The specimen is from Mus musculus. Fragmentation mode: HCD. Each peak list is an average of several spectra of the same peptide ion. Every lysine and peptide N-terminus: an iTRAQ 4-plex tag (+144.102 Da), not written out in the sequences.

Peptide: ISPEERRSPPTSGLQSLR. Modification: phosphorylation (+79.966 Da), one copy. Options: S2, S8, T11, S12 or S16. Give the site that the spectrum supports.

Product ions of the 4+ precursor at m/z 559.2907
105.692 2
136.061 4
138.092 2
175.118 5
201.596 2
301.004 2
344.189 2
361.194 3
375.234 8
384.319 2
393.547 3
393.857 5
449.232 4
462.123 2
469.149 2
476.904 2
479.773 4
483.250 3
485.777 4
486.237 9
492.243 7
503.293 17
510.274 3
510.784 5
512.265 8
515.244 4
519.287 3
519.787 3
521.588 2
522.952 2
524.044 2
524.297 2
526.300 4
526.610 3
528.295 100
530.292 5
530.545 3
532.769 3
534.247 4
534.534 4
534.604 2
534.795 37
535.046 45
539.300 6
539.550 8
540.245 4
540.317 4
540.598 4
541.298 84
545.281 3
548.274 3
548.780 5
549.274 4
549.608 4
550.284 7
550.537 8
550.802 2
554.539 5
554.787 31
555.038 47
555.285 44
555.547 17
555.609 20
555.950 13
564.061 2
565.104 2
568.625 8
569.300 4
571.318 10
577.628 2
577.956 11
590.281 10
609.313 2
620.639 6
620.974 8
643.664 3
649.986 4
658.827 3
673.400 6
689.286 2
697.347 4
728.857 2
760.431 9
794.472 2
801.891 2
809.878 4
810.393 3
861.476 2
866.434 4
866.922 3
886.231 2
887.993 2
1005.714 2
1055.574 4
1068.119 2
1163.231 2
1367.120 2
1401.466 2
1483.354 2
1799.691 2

The modification must be on S8, not on T11, to fit b8^3+ at 393.857, y10^2+ at 528.295 and b8^2+ at 590.281. y10^2+ at 528.295, b8^2+ at 590.281 and y7 at 760.431 will fit S8 but will not fit S12. It is S8, and not S2, that fits y13^3+ at 512.265, y14^3+ at 555.285 and b4 at 571.318. ISPEERRS(ph)PPTSGLQSLR, modified at S8.

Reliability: high, 90%
Other possibilities: IS(ph)PEERRSPPTSGLQSLR (very low, 5%)
Ion assignments, taking the likeliest candidate:
ion	m/z
y1	175.118
y3	375.234
y4	503.293
y6	673.400
y7	760.431
y8	861.476
y9^2+	479.773
y10	1055.574
y10^2+	528.295
y13^3+	512.265
y14^3+	555.285
b4	571.318
b8^2+	590.281
b8^3+	393.857
b11^3+	492.243
b13^2+	809.878
b14^2+	866.434
b14^3+	577.956
b15^3+	620.639
y10-H2O^2+	519.287
y10-NH3^2+	519.787
b8-H3PO4^2+	541.298
b11-H2O^2+	728.857
precursor-H3PO4^4+	534.795
precursor-H2O^4+	554.787
precursor-NH3^4+	555.038
precursor-H3PO4^4+ isotope	535.046
b15^3+ isotope	620.974
b13^2+ isotope	810.393
b14^2+ isotope	866.922